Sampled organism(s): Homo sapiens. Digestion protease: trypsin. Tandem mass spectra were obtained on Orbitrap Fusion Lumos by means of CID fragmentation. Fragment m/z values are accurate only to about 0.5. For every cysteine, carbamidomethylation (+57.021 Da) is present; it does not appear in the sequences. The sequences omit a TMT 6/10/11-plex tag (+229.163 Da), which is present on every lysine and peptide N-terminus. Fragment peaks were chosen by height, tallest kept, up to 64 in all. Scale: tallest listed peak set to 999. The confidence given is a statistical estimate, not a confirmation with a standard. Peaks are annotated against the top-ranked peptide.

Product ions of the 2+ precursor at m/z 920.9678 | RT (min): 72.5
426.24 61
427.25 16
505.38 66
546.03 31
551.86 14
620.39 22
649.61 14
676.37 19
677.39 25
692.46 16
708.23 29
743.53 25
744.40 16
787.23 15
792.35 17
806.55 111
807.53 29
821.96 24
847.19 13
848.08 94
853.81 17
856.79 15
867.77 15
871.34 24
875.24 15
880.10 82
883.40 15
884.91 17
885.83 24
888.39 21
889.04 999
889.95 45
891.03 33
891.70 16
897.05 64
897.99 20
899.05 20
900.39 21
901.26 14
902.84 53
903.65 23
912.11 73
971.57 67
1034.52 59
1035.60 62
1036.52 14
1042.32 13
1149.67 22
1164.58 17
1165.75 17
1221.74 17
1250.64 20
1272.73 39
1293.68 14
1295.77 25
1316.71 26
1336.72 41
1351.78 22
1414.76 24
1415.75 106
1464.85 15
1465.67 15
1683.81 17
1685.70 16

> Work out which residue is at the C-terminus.
The residue is lysine (K).

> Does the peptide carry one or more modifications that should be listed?
Yes, it is modified: oxidation on M1.

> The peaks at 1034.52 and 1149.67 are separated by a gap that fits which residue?
The gap amounts to 115.15; the matching residue is aspartate (D) at residue mass 115.03.

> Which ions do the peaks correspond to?
505.38: y2 +EK, 620.39: y3 +D, 806.55: y5 +GE, 1034.52: y7 +LD, 1149.67: y8 +D, 1351.78: y10 +TT, 807.53: b5, 1035.60: b7 +LD, 1336.72: b10 +GED, 912.11: parent-H2O^2, 1036.52: b7+i

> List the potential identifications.
M(ox)LTTDLDGEDEK
Estimated confidence: 98%

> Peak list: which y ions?
y2, y3, y5, y7, y8 and y10.

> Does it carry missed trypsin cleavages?
None were missed.